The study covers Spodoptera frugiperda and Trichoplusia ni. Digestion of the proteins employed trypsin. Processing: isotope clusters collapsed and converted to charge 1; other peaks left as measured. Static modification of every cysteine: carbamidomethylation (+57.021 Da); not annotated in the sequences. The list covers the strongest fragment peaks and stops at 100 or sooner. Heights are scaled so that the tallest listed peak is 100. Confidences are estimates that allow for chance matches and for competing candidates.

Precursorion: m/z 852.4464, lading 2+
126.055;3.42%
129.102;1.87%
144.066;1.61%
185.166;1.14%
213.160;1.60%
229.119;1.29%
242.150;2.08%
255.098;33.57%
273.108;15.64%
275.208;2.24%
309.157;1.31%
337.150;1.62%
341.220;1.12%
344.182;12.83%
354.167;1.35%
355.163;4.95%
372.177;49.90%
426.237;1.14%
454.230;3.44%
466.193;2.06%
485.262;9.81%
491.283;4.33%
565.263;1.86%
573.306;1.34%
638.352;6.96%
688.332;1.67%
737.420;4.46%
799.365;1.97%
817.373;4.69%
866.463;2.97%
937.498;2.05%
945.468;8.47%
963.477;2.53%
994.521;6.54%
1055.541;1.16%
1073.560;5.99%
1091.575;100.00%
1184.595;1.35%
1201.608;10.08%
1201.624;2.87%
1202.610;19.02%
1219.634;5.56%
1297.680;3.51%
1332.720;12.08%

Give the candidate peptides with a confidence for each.
1) (ac)-TEVLQPGAEVFSEKK (99%)

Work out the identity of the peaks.
y2+ at 275.208; y4+ at 491.283; y5+ at 638.352; y6+ at 737.420; y7+ at 866.463; y8+ at 937.498; y9+ at 994.521; y10+ at 1091.575; y11+ at 1219.634; y12+ at 1332.720; b1+ at 144.066; b2+ at 273.108; b3+ at 372.177; b4+ at 485.262; y1-H2O+ at 129.102; y10-H2O+ at 1073.560; y11-H2O+ at 1201.624; y11-NH3+ at 1202.610; b2-H2O+ at 255.098; b3-H2O+ at 354.167; a3+ at 344.182; internal VL-CO at 185.166; internal VL at 213.160; internal EV at 229.119; internal LQ at 242.150; internal VLQ at 341.220; internal PGAE at 355.163; internal PGAEV at 454.230

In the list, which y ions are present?
y2, y4, y5, y6, y7, y8, y9, y10, y11 and y12.

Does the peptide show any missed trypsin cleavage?
n = 1; after K14.

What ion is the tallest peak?
At m/z 1091.575 the ion is y10+, which denotes the last 10 residues (PGAEVFSEKK), charge 1+.